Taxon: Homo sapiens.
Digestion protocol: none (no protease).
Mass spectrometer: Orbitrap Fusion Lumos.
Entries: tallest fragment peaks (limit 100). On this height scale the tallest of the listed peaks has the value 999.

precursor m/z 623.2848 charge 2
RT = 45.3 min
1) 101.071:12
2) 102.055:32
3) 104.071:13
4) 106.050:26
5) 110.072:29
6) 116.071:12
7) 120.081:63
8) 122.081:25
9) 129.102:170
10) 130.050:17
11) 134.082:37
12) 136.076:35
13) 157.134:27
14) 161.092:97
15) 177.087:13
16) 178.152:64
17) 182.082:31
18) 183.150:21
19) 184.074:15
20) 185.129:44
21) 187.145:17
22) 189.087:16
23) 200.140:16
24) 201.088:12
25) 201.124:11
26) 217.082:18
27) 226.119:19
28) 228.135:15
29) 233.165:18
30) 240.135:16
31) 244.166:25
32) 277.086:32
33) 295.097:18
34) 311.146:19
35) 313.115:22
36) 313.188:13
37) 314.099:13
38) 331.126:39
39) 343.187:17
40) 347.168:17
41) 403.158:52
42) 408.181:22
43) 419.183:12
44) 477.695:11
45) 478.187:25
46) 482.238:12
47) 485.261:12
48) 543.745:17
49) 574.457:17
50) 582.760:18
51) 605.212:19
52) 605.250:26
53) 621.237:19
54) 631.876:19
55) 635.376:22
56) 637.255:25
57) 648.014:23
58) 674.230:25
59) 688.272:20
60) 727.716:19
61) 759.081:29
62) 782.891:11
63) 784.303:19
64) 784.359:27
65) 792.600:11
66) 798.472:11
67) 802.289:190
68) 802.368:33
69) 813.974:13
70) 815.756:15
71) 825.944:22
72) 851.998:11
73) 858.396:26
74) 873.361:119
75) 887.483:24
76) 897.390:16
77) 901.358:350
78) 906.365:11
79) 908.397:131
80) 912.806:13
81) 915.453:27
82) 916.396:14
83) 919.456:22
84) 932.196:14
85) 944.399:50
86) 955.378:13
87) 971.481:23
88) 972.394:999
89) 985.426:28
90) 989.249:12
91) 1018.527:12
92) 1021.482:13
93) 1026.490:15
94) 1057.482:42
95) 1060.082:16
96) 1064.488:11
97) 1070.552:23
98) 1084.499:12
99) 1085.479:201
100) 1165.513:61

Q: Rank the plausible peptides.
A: M(+15.99)EEMHQVAIAA (confidence 85%) or MEEM(+15.99)HQVAIAA (confidence 10%)

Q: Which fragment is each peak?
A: 101.07 imm Q; 102.06 imm E; 110.07 imm H; 157.13 int(AI-CO); 161.09 y2; 185.13 int(AI); 200.14 int(QV-CO); 228.14 int(QV); 277.09 b2; 477.70 b8-H2O^2; 478.19 b8-NH3^2; 674.23 b5; 802.29 b6; 873.36 a7; 901.36 b7; 908.40 b8-CH4SO; 944.40 a8; 972.39 b8; 1021.48 b9-CH4SO; 1057.48 a9; 1085.48 b9